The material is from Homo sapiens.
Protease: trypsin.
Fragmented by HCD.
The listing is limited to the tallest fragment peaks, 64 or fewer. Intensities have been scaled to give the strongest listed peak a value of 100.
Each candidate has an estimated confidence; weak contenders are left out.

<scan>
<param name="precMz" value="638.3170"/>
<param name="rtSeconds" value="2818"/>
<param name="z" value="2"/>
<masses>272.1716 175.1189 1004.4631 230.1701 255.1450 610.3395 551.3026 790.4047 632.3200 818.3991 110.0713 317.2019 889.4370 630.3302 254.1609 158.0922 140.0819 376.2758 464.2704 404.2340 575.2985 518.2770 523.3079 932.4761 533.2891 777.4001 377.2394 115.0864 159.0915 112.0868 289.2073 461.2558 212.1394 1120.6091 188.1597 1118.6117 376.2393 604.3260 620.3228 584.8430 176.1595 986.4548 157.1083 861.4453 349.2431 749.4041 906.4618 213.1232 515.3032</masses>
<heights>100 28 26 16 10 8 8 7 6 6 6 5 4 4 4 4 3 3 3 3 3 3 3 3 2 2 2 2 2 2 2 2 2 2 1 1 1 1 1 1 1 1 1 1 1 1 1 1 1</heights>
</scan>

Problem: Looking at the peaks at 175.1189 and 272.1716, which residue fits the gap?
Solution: With a residue mass of 97.0528, proline (P) matches the gap of 97.0527.

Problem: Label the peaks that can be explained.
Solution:
m/z 175.1189: y(1)+
m/z 272.1716: y(2)+
m/z 317.2019: b(1)+
m/z 404.2340: b(2)+
m/z 461.2558: b(3)+
m/z 518.2770: b(4)+
m/z 575.2985: b(5)+
m/z 632.3200: b(6)+
m/z 818.3991: b(7)+
m/z 889.4370: b(8)+
m/z 1004.4631: b(9)+
m/z 157.1083: y(1)-H2O+
m/z 158.0922: y(1)-NH3+
m/z 254.1609: y(2)-H2O+
m/z 255.1450: y(2)-NH3+
m/z 986.4548: b(9)-H2O+
m/z 289.2073: a(1)+
m/z 376.2393: a(2)+
m/z 604.3260: a(6)+
m/z 790.4047: a(7)+
m/z 861.4453: a(8)+
m/z 112.0868: imm(R-NH3)
m/z 159.0915: imm(W)
m/z 230.1701: whole tag

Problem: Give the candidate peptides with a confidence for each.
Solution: [TMT6plex]-SSGGGGWADPR
P(correct): 0.99
Alternative assignments: none in contention

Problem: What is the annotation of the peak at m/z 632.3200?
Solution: The ion b(6)+ gives the peak at m/z 632.3200; it corresponds to the first 6 residues (SSGGGG), charge 1+.

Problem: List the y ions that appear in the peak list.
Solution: y1 and y2.

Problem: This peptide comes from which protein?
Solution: Inhibitor of nuclear factor kappa-B kinase-interacting protein (IKBIP, Q70UQ0), residues 34 to 44.

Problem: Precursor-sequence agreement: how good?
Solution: Taking 638.3176 as the calculated m/z, the error equals -0.9 ppm.